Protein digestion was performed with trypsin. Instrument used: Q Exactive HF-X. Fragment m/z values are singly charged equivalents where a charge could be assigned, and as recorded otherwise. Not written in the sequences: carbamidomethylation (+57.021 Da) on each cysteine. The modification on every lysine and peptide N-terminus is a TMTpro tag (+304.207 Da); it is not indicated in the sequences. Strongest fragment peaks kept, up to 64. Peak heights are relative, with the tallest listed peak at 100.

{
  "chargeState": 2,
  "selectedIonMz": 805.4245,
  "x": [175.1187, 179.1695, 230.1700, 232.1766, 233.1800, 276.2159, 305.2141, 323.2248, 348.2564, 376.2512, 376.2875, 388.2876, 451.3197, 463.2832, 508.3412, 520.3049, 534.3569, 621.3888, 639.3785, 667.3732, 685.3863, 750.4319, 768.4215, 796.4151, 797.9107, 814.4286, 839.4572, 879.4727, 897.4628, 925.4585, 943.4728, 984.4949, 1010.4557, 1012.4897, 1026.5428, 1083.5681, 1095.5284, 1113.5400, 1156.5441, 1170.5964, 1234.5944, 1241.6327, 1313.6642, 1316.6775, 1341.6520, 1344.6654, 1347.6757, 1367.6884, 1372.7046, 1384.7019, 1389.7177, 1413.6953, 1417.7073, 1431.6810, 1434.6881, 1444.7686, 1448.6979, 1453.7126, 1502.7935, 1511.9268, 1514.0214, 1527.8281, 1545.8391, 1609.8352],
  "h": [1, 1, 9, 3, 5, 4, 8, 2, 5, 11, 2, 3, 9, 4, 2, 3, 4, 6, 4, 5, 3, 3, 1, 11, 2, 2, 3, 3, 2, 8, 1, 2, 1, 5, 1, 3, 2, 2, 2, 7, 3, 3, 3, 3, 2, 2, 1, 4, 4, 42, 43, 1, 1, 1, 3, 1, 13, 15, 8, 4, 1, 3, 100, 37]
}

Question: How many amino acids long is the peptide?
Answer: It contains 9 residues.

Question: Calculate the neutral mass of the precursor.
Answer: A neutral mass of 1608.834 Da follows from (m/z − 1.00728) × 2.

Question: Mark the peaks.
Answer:
- y1, 451.3197
- y3, 685.3863
- y4, 814.4286
- y5, 943.4728
- y8, 1234.5944
- b1, 376.2512
- b2, 463.2832
- b3, 520.3049
- b4, 667.3732
- b5, 796.4151
- b6, 925.4585
- b7, 1012.4897
- y2-CH4SO, 534.3569
- y3-CH4SO, 621.3888
- y4-CH4SO, 750.4319
- y5-CH4SO, 879.4727
- y6-CH4SO, 1026.5428
- y7-CH4SO, 1083.5681
- y8-CH4SO, 1170.5964
- b8-CH4SO, 1095.5284
- a1, 348.2564
- a4, 639.3785
- a5, 768.4215
- a6, 897.4628
- a7, 984.4949
- precursor, 1609.8352
- cleaved tag, 305.2141

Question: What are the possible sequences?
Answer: ASGFEESM[Oxidation]K
Est. probability: 0.99
Runners-up: none

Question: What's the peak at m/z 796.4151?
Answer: The m/z 796.4151 peak is b5, meaning the first 5 residues (ASGFE), charge 1+.

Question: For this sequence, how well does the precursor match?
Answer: Since the calculated m/z is 805.4230, the error works out to +1.9 ppm.

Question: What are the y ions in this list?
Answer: y1, y3, y4, y5 and y8.